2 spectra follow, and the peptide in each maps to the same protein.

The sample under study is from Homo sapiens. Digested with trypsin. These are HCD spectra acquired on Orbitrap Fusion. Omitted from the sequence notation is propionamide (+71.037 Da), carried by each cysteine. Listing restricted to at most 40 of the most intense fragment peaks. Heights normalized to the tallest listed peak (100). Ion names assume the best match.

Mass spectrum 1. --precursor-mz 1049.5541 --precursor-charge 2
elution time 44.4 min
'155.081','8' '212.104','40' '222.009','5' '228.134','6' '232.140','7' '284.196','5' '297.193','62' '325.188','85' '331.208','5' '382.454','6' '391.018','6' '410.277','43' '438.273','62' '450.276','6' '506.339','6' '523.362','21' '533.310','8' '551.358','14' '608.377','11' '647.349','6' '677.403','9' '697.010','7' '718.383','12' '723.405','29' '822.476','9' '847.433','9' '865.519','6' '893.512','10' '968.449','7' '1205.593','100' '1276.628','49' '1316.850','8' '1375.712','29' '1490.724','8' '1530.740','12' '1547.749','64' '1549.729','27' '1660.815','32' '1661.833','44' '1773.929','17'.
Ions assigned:
- 232.14: y2+
- 331.21: y3+
- 533.31: y5+
- 647.35: y6+
- 718.38: y7+
- 847.43: y8+
- 1205.59: y11+
- 1276.63: y12+
- 1375.71: y13+
- 1490.72: y14+
- 1547.75: y15+
- 1660.82: y16+
- 1773.93: y17+
- 155.08: b2+
- 212.10: b3+
- 325.19: b4+
- 438.27: b5+
- 551.36: b6+
- 608.38: b7+
- 723.41: b8+
- 822.48: b9+
- 893.51: b10+
- 1530.74: y15-NH3+
- 297.19: a4+
- 410.28: a5+
- 523.36: a6+
- 865.52: a10+
- 228.13: GGL internal
- 284.20: GLL internal
- 1661.83: y16+ isotope
Possible peptides:
#1 PGGLLLGDVAPNFEANTTVGR (0.99)

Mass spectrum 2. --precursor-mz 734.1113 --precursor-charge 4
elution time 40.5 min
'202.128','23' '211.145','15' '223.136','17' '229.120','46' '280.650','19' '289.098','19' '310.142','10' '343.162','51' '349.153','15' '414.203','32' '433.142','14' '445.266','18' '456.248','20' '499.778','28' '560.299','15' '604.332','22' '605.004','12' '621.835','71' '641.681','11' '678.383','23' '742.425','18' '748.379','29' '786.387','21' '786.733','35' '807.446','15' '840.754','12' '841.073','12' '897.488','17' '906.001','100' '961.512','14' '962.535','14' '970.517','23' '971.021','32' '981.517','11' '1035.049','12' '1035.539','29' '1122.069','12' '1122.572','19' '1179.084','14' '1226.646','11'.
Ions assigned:
- 445.27: y3+
- 223.14: y3++
- 560.30: y4+
- 280.65: y4++
- 499.78: y8++
- 621.84: y10++
- 678.38: y11++
- 742.43: y12++
- 906.00: y15++
- 604.33: y15+++
- 970.52: y16++
- 1035.05: y17++
- 1122.07: y18++
- 748.38: y18+++
- 1179.08: y19++
- 786.39: y19+++
- 840.75: y20+++
- 229.12: b2+
- 343.16: b3+
- 414.20: b4+
- 981.52: y8-NH3+
- 897.49: y15-NH3++
- 961.51: y16-H2O++
- 211.15: LP internal
- 289.10: NC internal
- 349.15: NAY internal
- 433.14: CEE internal
- 456.25: PTEK internal
- 971.02: y16++ isotope
- 1122.57: y18++ isotope
Possible peptides:
#1 DINAYNCEEPTEKLPFPIIDDRNR (0.99)

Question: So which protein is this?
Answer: Peroxiredoxin-6 (PRDX6, P30041).

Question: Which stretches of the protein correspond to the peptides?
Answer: PGGLLLGDVAPNFEANTTVGR (2-22), DINAYNCEEPTEKLPFPIIDDRNR (85-108).

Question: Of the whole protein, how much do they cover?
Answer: The covered part amounts to 45 of 224 residues (20%).